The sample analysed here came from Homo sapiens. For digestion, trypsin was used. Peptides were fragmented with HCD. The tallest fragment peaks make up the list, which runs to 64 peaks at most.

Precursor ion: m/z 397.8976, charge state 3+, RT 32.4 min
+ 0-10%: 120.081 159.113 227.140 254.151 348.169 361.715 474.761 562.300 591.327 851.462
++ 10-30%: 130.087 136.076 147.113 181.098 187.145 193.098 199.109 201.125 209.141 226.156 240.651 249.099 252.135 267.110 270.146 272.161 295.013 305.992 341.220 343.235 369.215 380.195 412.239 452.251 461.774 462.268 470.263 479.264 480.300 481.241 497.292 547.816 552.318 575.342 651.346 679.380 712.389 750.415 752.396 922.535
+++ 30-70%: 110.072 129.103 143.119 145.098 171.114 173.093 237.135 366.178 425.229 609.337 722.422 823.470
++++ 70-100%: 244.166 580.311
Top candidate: PTAVTLEHVPK, 0.99
PTMs: none; Formula: C54H90N14O16; Theoretical neutral mass: 1190.6659 Da; Precursor error: +4.2 ppm; Protein: SUN domain-containing protein 2 (SUN2, Q9UH99); Location: 621-631; Residues whose order the peaks leave open: none
Explained peaks: 110.072: imm. H; 129.103: y1-18; 130.087: y1-17; 145.098: int. TA-28; 147.113: y1; 171.114: a2; 173.093: int. TA; 181.098: b2-18; 199.109: b2; 201.125: int. VT; 209.141: int. HV-28; 226.156: y2-18; 227.140: y2-17; 237.135: int. HV; 240.651: y4^2+; 244.166: y2; 249.099: int. EH-18; 252.135: b3-18; 254.151: int. TAV-18; 267.110: int. EH; 270.146: b3; 272.161: int. TAV; 341.220: a4; 343.235: y3; 348.169: int. EHV-18; 361.715: y6^2+; 366.178: int. EHV; 369.215: b4; 380.195: int. LEH; 412.239: y7^2+; 425.229: b8^2+; 452.251: b5-18; 461.774: y8^2+; 470.263: b5; 474.761: b9^2+; 479.264: int. LEHV; 480.300: y4; 481.241: int. TLEH; 497.292: y9^2+; 547.816: y10^2+; 591.327: y5-18; 609.337: y5; 712.389: b7; 722.422: y6; 823.470: y7; 922.535: y8